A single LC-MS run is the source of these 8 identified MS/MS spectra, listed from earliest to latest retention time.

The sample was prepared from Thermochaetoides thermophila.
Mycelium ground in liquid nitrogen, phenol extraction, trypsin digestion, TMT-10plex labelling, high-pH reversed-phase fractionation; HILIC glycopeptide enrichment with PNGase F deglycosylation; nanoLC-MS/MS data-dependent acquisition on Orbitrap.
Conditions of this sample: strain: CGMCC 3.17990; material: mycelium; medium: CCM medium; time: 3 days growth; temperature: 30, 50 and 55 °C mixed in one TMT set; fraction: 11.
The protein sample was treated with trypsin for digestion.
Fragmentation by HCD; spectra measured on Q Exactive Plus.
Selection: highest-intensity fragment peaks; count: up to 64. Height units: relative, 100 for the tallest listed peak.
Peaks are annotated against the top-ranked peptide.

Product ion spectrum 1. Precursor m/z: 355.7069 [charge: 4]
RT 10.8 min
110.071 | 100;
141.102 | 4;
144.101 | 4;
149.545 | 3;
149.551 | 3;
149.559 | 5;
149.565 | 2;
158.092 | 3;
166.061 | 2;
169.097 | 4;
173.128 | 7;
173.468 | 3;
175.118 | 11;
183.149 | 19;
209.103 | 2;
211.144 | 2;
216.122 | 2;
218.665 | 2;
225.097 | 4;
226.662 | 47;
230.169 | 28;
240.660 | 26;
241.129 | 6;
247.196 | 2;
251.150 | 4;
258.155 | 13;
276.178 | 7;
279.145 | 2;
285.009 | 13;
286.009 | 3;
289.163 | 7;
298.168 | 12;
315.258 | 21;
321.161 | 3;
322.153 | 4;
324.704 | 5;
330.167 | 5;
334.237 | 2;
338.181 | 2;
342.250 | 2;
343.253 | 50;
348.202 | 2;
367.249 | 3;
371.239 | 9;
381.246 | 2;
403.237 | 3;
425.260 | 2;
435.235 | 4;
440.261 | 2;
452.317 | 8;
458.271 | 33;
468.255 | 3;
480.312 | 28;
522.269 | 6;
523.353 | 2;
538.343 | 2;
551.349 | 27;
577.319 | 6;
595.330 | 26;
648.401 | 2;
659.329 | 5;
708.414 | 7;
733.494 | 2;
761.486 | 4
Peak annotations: y1+ 175.12; y2+ 322.15; y3+ 435.24; y4+ 522.27; y5+ 659.33; y5++ 330.17; b1+ 343.25; b2+ 480.31; b2++ 240.66; b3+ 551.35; b3++ 276.18; b4+ 648.40; b4++ 324.70; b5+ 761.49; b5++ 381.25; y1-NH3+ 158.09; y2-CH4SO+ 258.16; y3-CH4SO+ 371.24; y4-CH4SO+ 458.27; y5-CH4SO+ 595.33; y5-CH4SO++ 298.17; y5-H2O++ 321.16; y6-CH4SO+ 708.41; a1+ 315.26; a2+ 452.32; a3+ 523.35; a5+ 733.49; internal-AP-CO 141.10; internal-AP 169.10; internal-PI-CO 183.15; internal-HA 209.10; internal-PI 211.14; internal-HS 225.10; internal-IH 251.15; internal-IHS 338.18; internal-PIH 348.20; Imm-H 110.07; cleaved tag 230.17
Sequence: (+229.16)-LHAPIHSIM(+15.99)R (prob. 99%)
Elemental formula: C60[13C]4H107N18[15N]O15S
Calculated mass: 1418.8019 Da
Source protein: Uncharacterized protein (CTHT_0058120, G0SCR1)
Species: Chaetomium thermophilum

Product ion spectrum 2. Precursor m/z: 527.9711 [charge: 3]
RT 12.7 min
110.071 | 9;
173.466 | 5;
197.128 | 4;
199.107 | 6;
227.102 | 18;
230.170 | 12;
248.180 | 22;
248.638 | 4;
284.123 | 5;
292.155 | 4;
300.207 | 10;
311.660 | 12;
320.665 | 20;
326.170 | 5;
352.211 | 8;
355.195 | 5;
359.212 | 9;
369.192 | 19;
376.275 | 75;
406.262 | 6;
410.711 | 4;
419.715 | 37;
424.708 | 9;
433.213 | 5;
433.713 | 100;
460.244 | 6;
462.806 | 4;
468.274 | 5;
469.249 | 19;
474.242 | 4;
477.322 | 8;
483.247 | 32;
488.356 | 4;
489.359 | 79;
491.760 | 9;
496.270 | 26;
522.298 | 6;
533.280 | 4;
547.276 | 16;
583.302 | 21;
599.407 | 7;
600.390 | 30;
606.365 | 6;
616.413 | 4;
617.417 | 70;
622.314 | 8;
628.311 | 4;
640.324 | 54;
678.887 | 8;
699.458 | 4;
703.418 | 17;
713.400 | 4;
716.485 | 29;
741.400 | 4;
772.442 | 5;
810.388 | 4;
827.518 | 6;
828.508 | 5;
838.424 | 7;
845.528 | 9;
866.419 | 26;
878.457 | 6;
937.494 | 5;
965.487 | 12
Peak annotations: y1+ 376.28; y2+ 489.36; y3+ 617.42; y4+ 716.49; y5+ 845.53; b1+ 359.21; b2+ 496.27; b2++ 248.64; b3+ 583.30; b3++ 292.16; b4+ 640.32; b4++ 320.67; b5++ 369.19; b6+ 866.42; b6++ 433.71; b7+ 965.49; b7++ 483.25; b8++ 547.28; y3-H2O+ 599.41; y3-NH3+ 600.39; y4-NH3+ 699.46; y5-H2O+ 827.52; y5-NH3+ 828.51; b4-H2O+ 622.31; b4-H2O++ 311.66; b6-H2O++ 424.71; b7-H2O++ 474.24; a2+ 468.27; a6+ 838.42; a7+ 937.49; parent-NH3+++ 522.30; internal-PE-CO 199.11; internal-PE 227.10; internal-GPE 284.12; internal-PEV 326.17; Imm-H 110.07; cleaved tag 230.17
Sequence: (+229.16)-EHSGPEVQLK(+229.16) (prob. 99%)
Elemental formula: C64[13C]8H118N16[15N]2O21
Calculated mass: 1580.8928 Da
Source protein: deoxyribose-phosphate aldolase (CTHT_0018420, G0S2T5)
Species: Chaetomium thermophilum

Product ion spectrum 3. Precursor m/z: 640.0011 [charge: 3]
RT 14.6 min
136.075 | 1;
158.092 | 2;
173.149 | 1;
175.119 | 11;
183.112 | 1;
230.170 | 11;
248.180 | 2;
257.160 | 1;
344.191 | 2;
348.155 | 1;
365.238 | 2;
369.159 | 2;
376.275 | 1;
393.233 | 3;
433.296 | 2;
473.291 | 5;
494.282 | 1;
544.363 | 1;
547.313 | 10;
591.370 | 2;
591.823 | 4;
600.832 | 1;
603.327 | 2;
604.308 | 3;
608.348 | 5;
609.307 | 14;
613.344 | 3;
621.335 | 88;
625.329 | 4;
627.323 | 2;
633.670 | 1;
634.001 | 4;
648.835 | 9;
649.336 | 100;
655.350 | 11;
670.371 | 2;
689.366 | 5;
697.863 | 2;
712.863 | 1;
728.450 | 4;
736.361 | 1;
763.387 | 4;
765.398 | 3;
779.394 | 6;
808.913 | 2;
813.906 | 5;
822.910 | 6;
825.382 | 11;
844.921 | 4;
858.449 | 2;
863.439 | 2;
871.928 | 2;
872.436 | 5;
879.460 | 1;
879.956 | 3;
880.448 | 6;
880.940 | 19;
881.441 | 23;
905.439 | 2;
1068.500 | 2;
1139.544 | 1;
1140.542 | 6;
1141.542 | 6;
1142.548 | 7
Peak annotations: y1+ 175.12; y5+ 621.34; y6+ 736.36; y7++ 547.31; y9++ 655.35; y10++ 712.86; y11++ 763.39; b1+ 393.23; b2+ 494.28; b3+ 609.31; b5+ 825.38; b6++ 591.82; b7++ 649.34; b8++ 697.86; b9++ 779.39; b10++ 822.91; y1-NH3+ 158.09; y2-NH3+ 257.16; y3-NH3+ 344.19; y5-H2O+ 603.33; y5-NH3+ 604.31; b10-H2O++ 813.91; b11-H2O++ 863.44; a1+ 365.24; parent-H2O+++ 634.00; internal-PYS 348.16; internal-DK(+229.16) 473.29; internal-DTDK(+229.16) 689.37; Imm-Y 136.08; cleaved tag 230.17
Sequence: (+229.16)-YTDTDK(+229.16)DPYSVR (prob. 99%)
Elemental formula: C79[13C]8H134N18[15N]2O28
Calculated mass: 1916.9886 Da
Source protein: Acyl-CoA desaturase (CTHT_0029500, G0S862)
Species: Chaetomium thermophilum

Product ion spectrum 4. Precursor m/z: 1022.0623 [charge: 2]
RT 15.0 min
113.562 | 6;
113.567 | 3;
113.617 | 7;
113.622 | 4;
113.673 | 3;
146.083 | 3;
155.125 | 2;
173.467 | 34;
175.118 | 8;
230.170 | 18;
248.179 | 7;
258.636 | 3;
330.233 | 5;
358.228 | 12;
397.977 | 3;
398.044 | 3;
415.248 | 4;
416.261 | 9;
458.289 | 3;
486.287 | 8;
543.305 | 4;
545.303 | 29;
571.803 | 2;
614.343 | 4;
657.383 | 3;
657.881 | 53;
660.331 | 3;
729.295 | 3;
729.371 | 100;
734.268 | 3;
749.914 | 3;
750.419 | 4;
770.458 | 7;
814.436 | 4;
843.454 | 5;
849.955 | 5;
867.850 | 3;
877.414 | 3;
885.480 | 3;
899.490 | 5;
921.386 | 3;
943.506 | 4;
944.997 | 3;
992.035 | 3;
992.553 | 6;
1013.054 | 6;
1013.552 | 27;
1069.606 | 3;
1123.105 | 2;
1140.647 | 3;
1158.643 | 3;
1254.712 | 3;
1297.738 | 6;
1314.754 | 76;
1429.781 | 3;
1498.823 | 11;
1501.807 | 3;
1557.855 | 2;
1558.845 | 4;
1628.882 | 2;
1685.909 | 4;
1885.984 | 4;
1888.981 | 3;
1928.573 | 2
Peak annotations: y1+ 175.12; y4+ 416.26; y5+ 545.30; y6+ 660.33; y10+ 1314.75; y10++ 657.88; y11+ 1429.78; y14+ 1628.88; y15+ 1685.91; y15++ 843.45; b1+ 358.23; b2+ 415.25; b3+ 486.29; b4+ 543.31; b5+ 614.34; b6+ 729.37; b11+ 1498.82; b11++ 749.91; b12++ 814.44; b13++ 849.96; b14++ 899.49; y10-NH3+ 1297.74; a1+ 330.23; a3+ 458.29; parent-H2O++ 1013.05; parent-NH3++ 1013.55; internal-PSK(+229.16)LD 770.46; cleaved tag 230.17; b11++ isotope 750.42
Sequence: (+229.16)-QGAGADPSK(+229.16)LDEAVAR (prob. 99%)
Elemental formula: C81[13C]8H149N23[15N]2O29
Calculated mass: 2042.1162 Da
Source protein: Alanine--tRNA ligase (ALA1, G0SF58)
Species: Chaetomium thermophilum

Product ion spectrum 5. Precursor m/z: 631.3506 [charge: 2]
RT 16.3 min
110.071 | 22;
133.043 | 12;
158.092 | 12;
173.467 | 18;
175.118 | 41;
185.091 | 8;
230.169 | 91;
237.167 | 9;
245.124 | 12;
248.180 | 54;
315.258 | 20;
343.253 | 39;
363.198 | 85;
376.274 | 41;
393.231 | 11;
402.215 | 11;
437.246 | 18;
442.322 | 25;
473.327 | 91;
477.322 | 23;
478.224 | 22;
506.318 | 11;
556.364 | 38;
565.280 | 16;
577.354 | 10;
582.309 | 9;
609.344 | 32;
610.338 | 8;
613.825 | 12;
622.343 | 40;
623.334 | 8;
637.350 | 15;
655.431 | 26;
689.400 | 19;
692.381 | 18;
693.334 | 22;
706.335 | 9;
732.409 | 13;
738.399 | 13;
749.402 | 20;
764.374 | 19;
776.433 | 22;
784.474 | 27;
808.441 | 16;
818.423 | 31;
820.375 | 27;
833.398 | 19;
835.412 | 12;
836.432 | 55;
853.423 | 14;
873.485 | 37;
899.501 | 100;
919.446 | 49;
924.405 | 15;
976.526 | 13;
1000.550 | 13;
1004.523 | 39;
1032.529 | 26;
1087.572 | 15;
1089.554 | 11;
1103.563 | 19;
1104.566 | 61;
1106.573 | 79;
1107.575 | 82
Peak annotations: y1+ 175.12; y3+ 363.20; y4+ 478.22; y6+ 706.34; y7+ 820.38; y8+ 919.45; b1+ 343.25; b2+ 442.32; b3+ 556.36; b4+ 655.43; b5+ 784.47; b6+ 899.50; b7+ 1000.55; b8+ 1087.57; y1-NH3+ 158.09; y2-NH3+ 245.12; a1+ 315.26; parent-H2O++ 622.34; cleaved tag 230.17
Sequence: (+229.16)-LVNVEDTSR (prob. 99%)
Elemental formula: C50[13C]4H93N14[15N]O19
Calculated mass: 1260.6877 Da
Source protein: Uncharacterized protein (CTHT_0005410, G0RY48)
Species: Chaetomium thermophilum
Probable co-eluting peptide: (+229.16)-GDYQAC(+57.02)IDTC(+57.02)TK(+229.16), 3+, precursor 630.64. Ions: y1+ 376.27; b2+ 402.22; y2+ 477.32; b3+ 565.28; y3+ 637.35; b4+ 693.33; y4+ 738.40; b5+ 764.37; y5+ 853.42; b6+ 924.41

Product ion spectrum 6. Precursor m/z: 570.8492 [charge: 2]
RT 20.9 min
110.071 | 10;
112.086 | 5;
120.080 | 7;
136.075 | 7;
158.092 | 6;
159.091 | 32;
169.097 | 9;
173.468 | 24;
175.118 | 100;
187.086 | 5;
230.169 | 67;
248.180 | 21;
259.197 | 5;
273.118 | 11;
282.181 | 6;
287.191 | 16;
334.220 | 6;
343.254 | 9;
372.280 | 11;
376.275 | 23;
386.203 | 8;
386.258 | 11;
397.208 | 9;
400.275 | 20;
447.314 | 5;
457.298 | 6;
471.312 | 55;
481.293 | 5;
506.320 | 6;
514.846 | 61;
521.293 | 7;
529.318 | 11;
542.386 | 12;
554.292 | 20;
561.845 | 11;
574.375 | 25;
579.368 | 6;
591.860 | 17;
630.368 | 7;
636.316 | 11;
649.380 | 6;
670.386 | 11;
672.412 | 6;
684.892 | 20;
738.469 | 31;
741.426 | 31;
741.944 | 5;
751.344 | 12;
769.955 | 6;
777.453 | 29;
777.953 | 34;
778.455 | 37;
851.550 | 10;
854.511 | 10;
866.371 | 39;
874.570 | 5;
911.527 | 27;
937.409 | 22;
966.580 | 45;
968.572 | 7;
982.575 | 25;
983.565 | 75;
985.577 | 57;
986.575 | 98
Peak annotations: y1+ 175.12; y6+ 670.39; y7+ 741.43; y8+ 854.51; b1+ 287.19; b2+ 400.28; b3+ 471.31; b6+ 738.47; b7+ 851.55; b8+ 966.58; y1-NH3+ 158.09; y2-NH3+ 273.12; y3-NH3+ 386.20; y5-NH3+ 554.29; a1+ 259.20; a2+ 372.28; parent-H2O++ 561.85; internal-PAL 282.18; internal-PALD 397.21; Imm-R-NH3 112.09; cleaved tag 230.17
Sequence: (+229.16)-GIAVPALDR (prob. 99%)
Elemental formula: C48[13C]4H90N13[15N]O14
Calculated mass: 1139.6865 Da
Source protein: V-type proton ATPase catalytic subunit A (CTHT_0027860, G0S792)
Species: Chaetomium thermophilum

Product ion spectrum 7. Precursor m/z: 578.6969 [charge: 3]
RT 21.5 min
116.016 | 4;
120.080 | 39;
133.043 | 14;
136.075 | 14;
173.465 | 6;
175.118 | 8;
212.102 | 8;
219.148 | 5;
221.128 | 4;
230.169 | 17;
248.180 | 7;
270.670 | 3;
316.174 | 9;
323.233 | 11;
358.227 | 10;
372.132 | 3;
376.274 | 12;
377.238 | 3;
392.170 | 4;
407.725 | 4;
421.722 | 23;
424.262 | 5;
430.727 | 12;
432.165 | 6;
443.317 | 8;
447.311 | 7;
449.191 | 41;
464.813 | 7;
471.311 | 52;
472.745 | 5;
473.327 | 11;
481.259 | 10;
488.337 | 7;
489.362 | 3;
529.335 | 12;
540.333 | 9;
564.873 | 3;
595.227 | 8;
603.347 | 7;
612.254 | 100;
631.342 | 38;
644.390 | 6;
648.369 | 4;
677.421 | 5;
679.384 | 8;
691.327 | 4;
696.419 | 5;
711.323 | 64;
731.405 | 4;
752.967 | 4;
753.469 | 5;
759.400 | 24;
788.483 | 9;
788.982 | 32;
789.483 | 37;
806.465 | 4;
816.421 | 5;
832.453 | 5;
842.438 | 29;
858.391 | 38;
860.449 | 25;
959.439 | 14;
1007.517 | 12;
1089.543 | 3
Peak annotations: y1+ 376.27; y2+ 447.31; y4+ 677.42; y5+ 806.47; y8++ 696.42; b4++ 464.81; b5++ 529.34; b7++ 644.39; cleaved tag 230.17
Sequence: (+229.16)-LK(+229.16)VEEVMAK(+229.16) (prob. 90%)
Elemental formula: C70[13C]12H143N14[15N]3O20S
Calculated mass: 1733.0730 Da
Source protein: Glutaredoxin-like protein (CTHT_0060080, G0SEX9)
Species: Chaetomium thermophilum

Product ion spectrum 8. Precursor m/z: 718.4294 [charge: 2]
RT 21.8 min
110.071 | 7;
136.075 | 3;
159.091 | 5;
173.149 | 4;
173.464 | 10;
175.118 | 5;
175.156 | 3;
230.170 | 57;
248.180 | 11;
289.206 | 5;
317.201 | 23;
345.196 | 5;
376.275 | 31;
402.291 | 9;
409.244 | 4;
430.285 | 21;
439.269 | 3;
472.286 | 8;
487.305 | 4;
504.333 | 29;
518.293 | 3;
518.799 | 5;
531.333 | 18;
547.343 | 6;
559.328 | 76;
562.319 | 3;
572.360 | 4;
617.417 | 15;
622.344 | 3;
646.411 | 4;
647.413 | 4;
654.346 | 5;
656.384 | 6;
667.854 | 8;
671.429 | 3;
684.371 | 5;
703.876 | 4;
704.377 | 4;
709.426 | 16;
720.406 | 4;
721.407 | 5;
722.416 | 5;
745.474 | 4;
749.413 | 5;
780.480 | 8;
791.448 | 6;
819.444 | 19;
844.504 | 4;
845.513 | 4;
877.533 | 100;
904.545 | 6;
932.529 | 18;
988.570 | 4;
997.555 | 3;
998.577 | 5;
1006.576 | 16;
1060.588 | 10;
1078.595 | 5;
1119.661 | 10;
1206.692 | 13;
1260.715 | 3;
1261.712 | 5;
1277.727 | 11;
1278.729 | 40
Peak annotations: y1+ 376.28; y2+ 504.33; y3+ 617.42; y4+ 780.48; y5+ 877.53; y5++ 439.27; y6+ 1006.58; y7+ 1119.66; b1+ 317.20; b2+ 430.29; b3+ 559.33; b4+ 656.38; b5+ 819.44; b6+ 932.53; b7+ 1060.59; y2-NH3+ 487.31; y6-H2O+ 988.57; a1+ 289.21; a2+ 402.29; a3+ 531.33; a5+ 791.45; parent-H2O++ 709.43; Imm-Y 136.08; cleaved tag 230.17
Sequence: (+229.16)-SLEPYIQK(+229.16) (prob. 99%)
Elemental formula: C61[13C]8H112N12[15N]2O18
Calculated mass: 1434.8488 Da
Source protein: Importin N-terminal domain-containing protein (CTHT_0068110, G0SGZ5)
Species: Chaetomium thermophilum